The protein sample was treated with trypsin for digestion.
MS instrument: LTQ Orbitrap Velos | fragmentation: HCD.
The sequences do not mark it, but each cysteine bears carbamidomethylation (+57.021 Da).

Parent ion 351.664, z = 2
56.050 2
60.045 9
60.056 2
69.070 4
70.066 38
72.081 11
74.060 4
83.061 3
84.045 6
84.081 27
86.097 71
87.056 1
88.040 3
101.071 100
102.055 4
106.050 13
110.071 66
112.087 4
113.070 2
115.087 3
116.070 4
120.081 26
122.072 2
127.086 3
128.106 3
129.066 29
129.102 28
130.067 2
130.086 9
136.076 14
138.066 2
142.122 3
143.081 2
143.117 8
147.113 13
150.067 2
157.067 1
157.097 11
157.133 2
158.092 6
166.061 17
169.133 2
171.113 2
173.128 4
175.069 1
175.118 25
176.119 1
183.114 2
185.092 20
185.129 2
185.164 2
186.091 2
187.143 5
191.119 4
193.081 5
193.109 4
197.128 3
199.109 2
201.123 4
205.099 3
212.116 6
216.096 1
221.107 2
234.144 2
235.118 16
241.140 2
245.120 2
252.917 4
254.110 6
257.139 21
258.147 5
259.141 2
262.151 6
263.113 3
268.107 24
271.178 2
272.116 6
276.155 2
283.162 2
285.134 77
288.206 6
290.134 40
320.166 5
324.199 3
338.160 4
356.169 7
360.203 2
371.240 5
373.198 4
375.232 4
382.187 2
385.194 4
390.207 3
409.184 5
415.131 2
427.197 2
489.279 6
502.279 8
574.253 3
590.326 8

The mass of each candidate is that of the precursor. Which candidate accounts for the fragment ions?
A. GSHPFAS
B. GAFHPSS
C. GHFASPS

GAFHPSS, labeled B. A count of matched b and y ions gives 1 for A, 6 for B and 2 for C.

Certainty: confident, 98%
Interpreted peaks: 60.045 imm(S) | 70.066 imm(P) | 88.040 y1-H2O | 101.071 a2 | 106.050 y1 | 110.071 imm(H) | 120.081 imm(F) | 129.066 b2 | 175.069 y2-H2O | 193.081 y2 | 290.134 y3 | 356.169 AFH internal | 382.187 FHP internal | 409.184 y4-H2O | 427.197 y4 | 574.253 y5